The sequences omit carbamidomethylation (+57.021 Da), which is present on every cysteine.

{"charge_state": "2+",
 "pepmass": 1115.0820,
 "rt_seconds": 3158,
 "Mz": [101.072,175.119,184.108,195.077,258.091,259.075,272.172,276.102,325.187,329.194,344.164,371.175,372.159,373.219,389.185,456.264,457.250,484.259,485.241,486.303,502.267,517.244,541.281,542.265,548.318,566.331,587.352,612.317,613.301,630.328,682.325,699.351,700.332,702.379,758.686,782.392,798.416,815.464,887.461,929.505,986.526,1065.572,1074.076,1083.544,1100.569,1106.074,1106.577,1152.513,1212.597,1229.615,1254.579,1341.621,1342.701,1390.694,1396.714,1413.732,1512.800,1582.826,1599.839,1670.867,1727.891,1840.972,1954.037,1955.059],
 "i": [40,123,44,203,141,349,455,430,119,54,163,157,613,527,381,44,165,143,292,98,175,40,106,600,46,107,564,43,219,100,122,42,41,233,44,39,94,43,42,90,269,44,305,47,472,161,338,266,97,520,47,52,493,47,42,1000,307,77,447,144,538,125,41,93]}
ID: QM[Oxidation]LLGASVALENGNIDTITPR, very strong, 99%
Mass error: +1.1 ppm | Backbone bonds with an ion: 19 of 20 | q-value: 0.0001 | Protein match: Dedicator of cytokinesis protein 10 (DOCK10, Q96BY6) | Protein's organism: Homo sapiens | Stretches of unproven order: Q1-M2
Ion assignments:
101.072	a1
175.119	y1
258.091	b2-H2O
259.075	b2-NH3
272.172	y2
276.102	b2
325.187	b3-CH4SO
371.175	b3-H2O
372.159	b3-NH3
373.219	y3
389.185	b3
484.259	b4-H2O
485.241	b4-NH3
486.303	y4
502.267	b4
541.281	b5-H2O
542.265	b5-NH3
566.331	b6-CH4SO
587.352	y5
612.317	b6-H2O
613.301	b6-NH3
630.328	b6
699.351	b7-H2O
700.332	b7-NH3
702.379	y6
798.416	b8-H2O
815.464	y7
887.461	b9
929.505	y8
986.526	y9
1083.544	y10-NH3
1100.569	y10
1106.074	precursor-H2O^2+
1106.577	precursor-NH3^2+
1229.615	y11
1342.701	y12
1413.732	y13
1512.800	y14
1599.839	y15
1670.867	y16
1727.891	y17
1840.972	y18

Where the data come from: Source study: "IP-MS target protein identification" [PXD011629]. Sample details: material: SDS-PAGE gel band of immunoprecipitate; treatment: immunoprecipitation with monoclonal antibody; extract: antibody pull-down, in-gel digest. Digestion enzyme: trypsin. Fragmentation used: HCD.